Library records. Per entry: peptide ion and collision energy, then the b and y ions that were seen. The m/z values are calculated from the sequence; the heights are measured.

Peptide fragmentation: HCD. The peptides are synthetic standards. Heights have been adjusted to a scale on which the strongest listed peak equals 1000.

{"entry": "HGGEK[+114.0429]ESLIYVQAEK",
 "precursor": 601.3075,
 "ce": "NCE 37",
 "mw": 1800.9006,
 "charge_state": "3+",
 "mz_values": [737.38, 574.32, 850.47, 347.19, 381.15, 475.25, 195.09, 752.33, 147.11, 952.45, 839.36, 276.16, 623.29, 963.55, 252.11, 1050.58, 312.15],
 "intensity_values": [1000, 570, 570, 500, 420, 390, 350, 280, 270, 220, 190, 160, 130, 120, 70, 70, 60],
 "ann": ["y6", "y5", "y7", "y3", "b4", "y4", "b2", "b6", "y1", "b8", "b7", "y2", "b5", "y8", "b3", "y9", "b5(2+)"]}

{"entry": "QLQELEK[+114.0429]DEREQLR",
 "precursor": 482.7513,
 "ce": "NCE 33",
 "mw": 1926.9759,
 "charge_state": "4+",
 "mz_values": [415.73, 658.83, 594.31, 473.24, 715.37, 779.89, 351.21, 175.12, 242.15, 477.25, 499.25, 545.30, 288.20, 370.21, 439.56, 585.30, 843.92, 396.54, 612.34, 830.45],
 "intensity_values": [1000, 480, 460, 450, 170, 110, 90, 80, 60, 50, 50, 50, 20, 20, 20, 20, 20, 10, 10, 10],
 "ann": ["y6(2+)", "y9(2+)", "y8(2+)", "y7(2+)", "y10(2+)", "y11(2+)", "y5(2+)", "y1", "b2", "y10(3+)", "b4", "y4", "y2", "b3", "y9(3+)", "b13(3+)", "y12(2+)", "y8(3+)", "b5", "y6"]}

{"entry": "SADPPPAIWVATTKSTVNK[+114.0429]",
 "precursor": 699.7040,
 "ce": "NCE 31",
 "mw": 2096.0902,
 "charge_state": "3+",
 "mz_values": [863.98, 912.50, 159.08, 274.10, 131.08, 261.16, 375.20, 1063.57, 815.45, 992.54, 891.49, 1162.64, 1348.72, 371.16, 474.27, 790.44, 970.02, 575.31, 749.38, 496.77],
 "intensity_values": [1000, 740, 450, 420, 380, 310, 260, 180, 170, 120, 80, 80, 80, 50, 50, 50, 50, 40, 40, 20],
 "ann": ["y15(2+)", "y16(2+)", "b2", "b3", "y1(2+)", "y1", "y2", "y9", "y14(2+)", "y8", "y7", "y10", "y11", "b4", "y3", "y6", "y17(2+)", "y4", "b8", "y8(2+)"]}

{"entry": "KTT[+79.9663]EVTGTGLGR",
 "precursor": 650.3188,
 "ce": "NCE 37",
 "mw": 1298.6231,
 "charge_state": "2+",
 "mz_values": [889.47, 661.36, 760.43, 560.32, 230.15, 402.25, 175.12, 232.14, 345.22, 503.29, 540.21, 411.16],
 "intensity_values": [1000, 890, 680, 330, 160, 130, 120, 60, 50, 50, 30, 20],
 "ann": ["y9", "y7", "y8", "y6", "b2", "y4", "y1", "y2", "y3", "y5", "b4", "b3"]}

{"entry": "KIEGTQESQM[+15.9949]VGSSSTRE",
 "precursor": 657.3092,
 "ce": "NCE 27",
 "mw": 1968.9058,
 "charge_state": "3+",
 "mz_values": [657.29, 723.33, 574.77, 822.40, 666.31, 492.24, 579.27, 969.43, 1001.49, 786.40, 148.06, 485.22, 873.43, 1148.53, 501.25, 371.23, 529.30, 624.30, 242.19, 405.21, 652.81, 393.70, 437.22, 549.25],
 "intensity_values": [1000, 810, 360, 250, 190, 150, 140, 90, 80, 70, 60, 60, 60, 60, 50, 40, 40, 40, 30, 30, 30, 20, 20, 20],
 "ann": ["y12(2+)", "y7", "b10(2+)", "y8", "y6", "y4", "y5", "y9", "b9", "b7", "y1", "y9(2+)", "b8", "b10", "b9(2+)", "b3", "b5", "b11(2+)", "b2", "y3", "b12(2+)", "b7(2+)", "b8(2+)", "y10(2+)"]}

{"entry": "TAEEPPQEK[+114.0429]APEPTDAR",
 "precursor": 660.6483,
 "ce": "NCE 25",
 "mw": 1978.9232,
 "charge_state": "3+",
 "mz_values": [775.38, 785.38, 559.28, 393.19, 173.09, 431.18, 302.13, 904.43, 246.16, 726.86, 856.42, 839.91, 1195.56, 598.28, 882.38, 280.15, 428.71, 549.78, 562.76, 614.30, 688.33, 753.34, 939.95, 528.23, 711.33, 1098.55],
 "intensity_values": [1000, 400, 170, 160, 150, 130, 120, 120, 80, 80, 70, 50, 50, 40, 40, 20, 20, 20, 20, 20, 20, 20, 20, 10, 10, 10],
 "ann": ["y13(2+)", "y7", "y5", "y7(2+)", "b2", "b4", "b3", "y15(2+)", "y2", "y12(2+)", "y8", "y14(2+)", "b10", "b10(2+)", "b8", "y5(2+)", "y8(2+)", "y9(2+)", "b9(2+)", "y10(2+)", "y6", "b7", "y16(2+)", "b5", "b12(2+)", "y9"]}

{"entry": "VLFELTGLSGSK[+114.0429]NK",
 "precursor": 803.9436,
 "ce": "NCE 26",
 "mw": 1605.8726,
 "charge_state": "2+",
 "mz_values": [1005.53, 904.48, 734.38, 697.87, 1118.62, 261.16, 647.35, 489.27, 213.16, 847.46, 1247.66, 1394.73, 503.29, 602.35, 147.11, 703.40, 873.51, 360.23, 590.33, 760.42, 1346.73, 754.41, 559.81],
 "intensity_values": [1000, 800, 620, 460, 380, 360, 360, 280, 260, 260, 230, 200, 190, 180, 120, 120, 120, 100, 90, 90, 80, 70, 60],
 "ann": ["y9", "y8", "y6", "y12(2+)", "y10", "y2", "y5", "b4", "b2", "y7", "y11", "y12", "y3", "b5", "y1", "b6", "b8", "b3", "y4", "b7", "b12", "y13(2+)", "y10(2+)"]}

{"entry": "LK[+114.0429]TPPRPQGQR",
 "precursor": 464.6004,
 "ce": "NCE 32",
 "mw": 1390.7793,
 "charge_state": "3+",
 "mz_values": [518.79, 468.26, 639.85, 175.12, 457.28, 585.31, 356.23, 419.74, 488.26, 293.16],
 "intensity_values": [1000, 720, 320, 60, 60, 60, 50, 50, 20, 10],
 "ann": ["y9(2+)", "y8(2+)", "y10(2+)", "y1", "b3", "y5", "b2", "y7(2+)", "y4", "y5(2+)"]}

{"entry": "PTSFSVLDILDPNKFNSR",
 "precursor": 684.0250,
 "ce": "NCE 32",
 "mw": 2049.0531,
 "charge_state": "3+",
 "mz_values": [862.45, 977.48, 926.48, 431.73, 199.11, 977.01, 1090.56, 809.43, 716.38, 523.26, 847.42, 1318.68, 882.97, 602.33, 659.84, 765.92, 1431.76, 489.24, 651.36, 765.40, 1203.65, 286.14, 376.19, 545.79, 433.21, 619.31, 175.12, 520.24, 383.20, 732.39, 262.15, 1188.61, 1530.83],
 "intensity_values": [1000, 590, 430, 420, 270, 260, 260, 240, 210, 160, 160, 160, 130, 120, 100, 100, 100, 80, 80, 80, 80, 70, 60, 60, 50, 50, 40, 40, 30, 30, 20, 20, 20],
 "ann": ["y7", "y8", "y16(2+)", "y7(2+)", "b2", "y17(2+)", "y9", "y14(2+)", "y12(2+)", "y4", "b8", "y11", "y15(2+)", "y10(2+)", "y11(2+)", "y13(2+)", "y12", "y8(2+)", "y5", "y6", "y10", "b3", "y3", "y9(2+)", "b4", "b6", "y1", "b5", "y6(2+)", "b7", "y2", "b11", "y13"]}

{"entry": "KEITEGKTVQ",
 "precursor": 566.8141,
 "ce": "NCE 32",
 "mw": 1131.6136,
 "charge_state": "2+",
 "mz_values": [147.08, 762.40, 875.48, 1004.53, 986.55, 532.31, 786.44, 371.23, 246.14, 493.78, 661.35, 258.14, 887.48, 601.32, 475.29, 444.25, 658.34],
 "intensity_values": [1000, 705, 705, 500, 475, 372, 321, 282, 231, 231, 218, 180, 154, 141, 128, 103, 77],
 "ann": ["y1", "y7", "y8", "y9", "b9", "y5", "b7", "b3", "y2", "b9(2+)", "y6", "b2", "b8", "b5", "y4", "b8(2+)", "b6"]}

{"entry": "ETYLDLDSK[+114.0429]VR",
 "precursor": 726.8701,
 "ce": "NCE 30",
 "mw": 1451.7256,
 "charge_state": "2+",
 "mz_values": [946.50, 718.38, 1059.58, 831.47, 603.36, 394.16, 1222.64, 231.10, 175.12, 274.19, 611.82, 516.33, 530.29, 622.27, 473.75, 507.24, 662.35, 416.24, 735.36],
 "intensity_values": [1000, 490, 410, 390, 270, 150, 140, 130, 80, 70, 70, 50, 40, 40, 20, 20, 20, 10, 10],
 "ann": ["y7", "y5", "y8", "y6", "y4", "b3", "y9", "b2", "y1", "y2", "y9(2+)", "y3", "y8(2+)", "b5", "y7(2+)", "b4", "y10(2+)", "y6(2+)", "b6"]}

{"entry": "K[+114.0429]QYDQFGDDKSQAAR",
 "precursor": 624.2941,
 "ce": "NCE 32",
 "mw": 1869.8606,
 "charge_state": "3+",
 "mz_values": [750.84, 532.28, 947.45, 669.31, 388.21, 547.76, 890.43, 611.79, 1094.52, 660.38, 775.41, 814.87, 371.20, 445.25, 474.23, 330.69, 175.12, 777.35, 317.19, 649.29, 534.27, 246.16, 1096.47, 445.72, 1222.58, 1337.61, 981.44],
 "intensity_values": [1000, 670, 420, 280, 240, 220, 200, 190, 190, 180, 170, 160, 150, 140, 140, 120, 110, 110, 90, 90, 80, 70, 60, 40, 40, 40, 30],
 "ann": ["y13(2+)", "y5", "y9", "y12(2+)", "y7(2+)", "y10(2+)", "y8", "y11(2+)", "y10", "y6", "y7", "y14(2+)", "b2", "y4", "y9(2+)", "y6(2+)", "y1", "b5", "y3", "b4", "b3", "y2", "b8", "y8(2+)", "y11", "y12", "b7"]}